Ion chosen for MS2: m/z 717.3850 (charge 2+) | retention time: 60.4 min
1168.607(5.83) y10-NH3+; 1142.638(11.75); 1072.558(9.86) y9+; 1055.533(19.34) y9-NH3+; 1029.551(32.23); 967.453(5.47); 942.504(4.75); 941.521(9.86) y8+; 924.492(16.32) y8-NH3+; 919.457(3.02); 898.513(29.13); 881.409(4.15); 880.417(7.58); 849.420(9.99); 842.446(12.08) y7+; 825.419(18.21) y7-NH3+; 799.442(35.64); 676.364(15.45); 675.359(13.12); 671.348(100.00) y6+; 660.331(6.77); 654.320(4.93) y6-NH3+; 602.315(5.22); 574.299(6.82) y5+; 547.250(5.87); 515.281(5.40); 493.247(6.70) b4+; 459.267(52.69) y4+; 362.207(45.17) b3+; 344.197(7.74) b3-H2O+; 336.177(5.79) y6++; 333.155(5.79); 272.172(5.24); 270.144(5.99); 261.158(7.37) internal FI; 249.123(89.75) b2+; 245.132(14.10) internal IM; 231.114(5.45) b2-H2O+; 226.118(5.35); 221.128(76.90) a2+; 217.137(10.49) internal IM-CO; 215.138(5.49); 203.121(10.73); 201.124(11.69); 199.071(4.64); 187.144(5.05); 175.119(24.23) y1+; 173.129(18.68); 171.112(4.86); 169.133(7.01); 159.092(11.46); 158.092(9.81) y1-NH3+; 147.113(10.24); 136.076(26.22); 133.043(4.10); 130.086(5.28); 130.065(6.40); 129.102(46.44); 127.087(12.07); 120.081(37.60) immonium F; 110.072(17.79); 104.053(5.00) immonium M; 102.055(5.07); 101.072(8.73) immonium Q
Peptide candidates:
1. TFIMVK[Carbamyl]PDGVQR | 0.90
Modified residues: carbamylation on K6
Monoisotopic mass: 1432.7497 Da
Share of listed intensity explained: 59%
Backbone bonds with an ion: 8 of 11
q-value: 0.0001
Protein: Nucleoside diphosphate kinase (DPMN_116739, A0A9D4KPC5)
Protein's organism: Dreissena polymorpha
Measured neutral mass: 1432.755 Da
Residues whose order the peaks leave open: T1-F2, G9-Q11

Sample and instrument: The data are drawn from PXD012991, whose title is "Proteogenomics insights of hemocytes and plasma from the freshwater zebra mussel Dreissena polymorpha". The sample was taken from Dreissena polymorpha. For digestion, trypsin was used. Acquisition was done on Q Exactive.